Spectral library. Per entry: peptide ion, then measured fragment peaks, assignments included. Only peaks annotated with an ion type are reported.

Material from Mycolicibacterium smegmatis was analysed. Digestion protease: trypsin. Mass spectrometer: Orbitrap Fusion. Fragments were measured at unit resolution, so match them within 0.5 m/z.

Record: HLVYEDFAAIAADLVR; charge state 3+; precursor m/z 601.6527
120.24   0.350 "Imm-F"; 157.13   0.164 "y1-H2O"; 175.13   0.229 "y1"; 223.16   0.085 "a2"; 251.22   0.209 "b2"; 274.14   0.074 "y2";
321.84   0.025 "b5^2+"; 332.26   0.097 "b3-H2O"; 350.24   0.144 "b3"; 387.31   0.346 "y3"; 388.19   0.062 "y3 iso1"; 452.78   0.080 "b7^2+";
488.26   0.097 "b8^2+"; 502.31   0.222 "y4"; 503.27   0.034 "y4 iso1"; 513.26   0.083 "b4"; 555.26   0.037 "y5-H2O"; 573.30   0.503 "y5";
574.33   0.104 "y5 iso1"; 642.36   0.111 "b5"; 643.29   0.030 "b5 iso1"; 644.33   1.000 "y6"; 645.29   0.266 "y6 iso1"; 757.42   0.927 "y7";
758.40   0.386 "y7 iso1"; 828.46   0.308 "y8"; 829.43   0.108 "y8 iso1"; 876.43   0.102 "a7"; 886.43   0.031 "b7-H2O"; 899.47   0.133 "y9";
900.47   0.034 "y9 iso1"; 904.42   0.345 "b7"; 905.32   0.133 "b7 iso1"; 975.41   0.227 "b8"; 976.45   0.090 "b8 iso1"; 1046.52   0.350 "b9 or y10"
P(correct): 0.99

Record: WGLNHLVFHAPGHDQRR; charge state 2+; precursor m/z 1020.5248
175.19   1.000 "y1"; 244.22   0.180 "b2"; 459.30   0.529 "y3"; 557.36   0.154 "y4-NH3"; 608.30   0.287 "b5"; 693.37   0.177 "a6 or y5-H2O";
721.40   0.343 "b6"; 785.54   0.263 "y13^2+"; 820.50   0.494 "b7"; 821.50   0.224 "b7 iso1"; 865.53   0.260 "y7"; 924.67   0.646 "b16-H2O^2+";
933.68   0.471 "b16^2+"; 949.60   0.357 "b8-H2O"; 1011.42   0.958 "prec-H2O^2+"; 1104.59   0.227 "b9"; 1175.77   0.228 "b10"; 1203.61   0.159 "y10-NH3";
1220.65   0.167 "y10"
P(correct): 0.99

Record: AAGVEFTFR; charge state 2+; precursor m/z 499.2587
143.06   0.354 "b2"; 157.04   0.159 "y1-H2O"; 175.08   0.229 "y1"; 200.12   0.387 "b3"; 271.21   0.192 "a4"; 305.21   0.113 "y2-NH3";
322.17   0.108 "y2"; 406.21   0.066 "y3-NH3"; 423.21   0.166 "y3"; 424.09   0.038 "y3 iso1"; 552.33   0.019 "y4-H2O"; 553.31   0.049 "y4-NH3";
570.31   0.584 "y4"; 571.22   0.110 "y4 iso1"; 681.35   0.140 "y5-H2O"; 699.34   1.000 "y5"; 700.30   0.218 "y5 iso1"; 798.42   0.108 "y6";
799.50   0.028 "y6 iso1"; 837.49   0.023 "y7-H2O"; 855.50   0.690 "y7"; 856.46   0.231 "y7 iso1"; 926.55   0.075 "y8"; 927.58   0.025 "y8 iso1"
P(correct): 0.99

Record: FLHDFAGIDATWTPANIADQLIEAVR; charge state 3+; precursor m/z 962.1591
159.14   1.000 "Imm-W"; 175.14   0.366 "y1"; 274.22   0.104 "y2"; 345.24   0.308 "y3"; 398.26   0.214 "b3"; 474.28   0.288 "y4";
513.31   0.211 "b4"; 587.41   0.310 "y5"; 588.35   0.144 "y5 iso1"; 660.35   0.139 "b5"; 700.49   0.135 "y6"; 705.60   0.194 "y13^2+";
731.37   0.194 "b6"; 756.30   0.117 "y14^2+"; 788.41   0.198 "b7"; 828.59   0.274 "y7"; 829.60   0.147 "y7 iso1"; 901.47   0.227 "b8";
902.53   0.127 "b8 iso1"; 943.53   0.290 "y8"; 944.61   0.224 "y8 iso1"; 1014.61   0.666 "y9"; 1087.58   0.185 "b10"; 1088.52   0.150 "b10 iso1";
1127.73   0.122 "y10"; 1170.61   0.131 "b11-H2O"; 1188.64   0.164 "b11"; 1241.70   0.165 "y11"; 1409.86   0.284 "y13"; 1410.87   0.305 "y13 iso1"
P(correct): 0.99

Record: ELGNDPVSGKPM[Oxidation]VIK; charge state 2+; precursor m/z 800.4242
129.13   0.495 "y1-H2O"; 147.10   0.396 "y1"; 215.17   0.866 "a2"; 225.11   0.601 "b2-H2O"; 243.13   0.223 "b2"; 260.20   0.189 "y2";
359.32   0.174 "y3"; 511.17   0.792 "b5-H2O"; 529.35   0.369 "b5"; 536.44   0.435 "y10^2+"; 603.45   0.807 "y5"; 626.09   0.388 "b6";
713.37   0.201 "y6-H2O"; 731.52   0.240 "y6"; 788.41   0.239 "y7"; 875.47   0.471 "y8"; 876.38   0.152 "y8 iso1"; 974.57   0.223 "y9";
1071.73   1.000 "y10"; 1072.61   0.259 "y10 iso1"
P(correct): 0.99